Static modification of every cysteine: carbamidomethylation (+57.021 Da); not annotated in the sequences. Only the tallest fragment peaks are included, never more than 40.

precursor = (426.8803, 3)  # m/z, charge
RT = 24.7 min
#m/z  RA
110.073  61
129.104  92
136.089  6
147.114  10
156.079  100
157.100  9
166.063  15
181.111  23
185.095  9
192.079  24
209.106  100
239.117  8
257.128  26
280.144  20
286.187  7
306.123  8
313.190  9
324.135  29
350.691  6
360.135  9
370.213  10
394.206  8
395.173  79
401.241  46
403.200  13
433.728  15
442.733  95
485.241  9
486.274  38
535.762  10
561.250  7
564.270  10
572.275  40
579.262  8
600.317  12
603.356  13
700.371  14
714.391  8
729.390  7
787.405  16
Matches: {"AHADPSKSDITH": "99%"}
Chemical formula: C53H83N17O20
Calculated mass: 1277.6000 Da
Error: +14.9 ppm
Matched intensity: 70%
Cleavages seen: 11 of 11
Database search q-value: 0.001
Protein match: Phosphatidylglycerophosphatase A (RAK27_00055, A0AAW9JU88)
Protein positions: 157-168
Fragment ions:
110.073  immonium H
156.079  y(1)
157.100  internal PS-CO
181.111  a(2)
185.095  internal PS
209.106  b(2)
239.117  y(2)-H2O
257.128  y(2)
280.144  b(3)
313.190  internal PSK
324.135  internal HAD
350.691  y(6)²⁺
370.213  y(3)
394.206  y(7)²⁺
395.173  b(4)
403.200  y(11)³⁺
433.728  y(8)-H2O²⁺
442.733  y(8)²⁺
485.241  y(4)
535.762  y(10)²⁺
561.250  b(6)-H2O
572.275  y(5)
579.262  b(6)
700.371  y(6)
787.405  y(7)

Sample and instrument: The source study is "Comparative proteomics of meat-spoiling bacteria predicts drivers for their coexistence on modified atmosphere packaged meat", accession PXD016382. Sample details: material: bacterial cells; medium: meat simulation medium; time: exponential growth phase. enzyme=trypsin. Note that the data were acquired on Q Exactive HF-X with HCD fragmentation.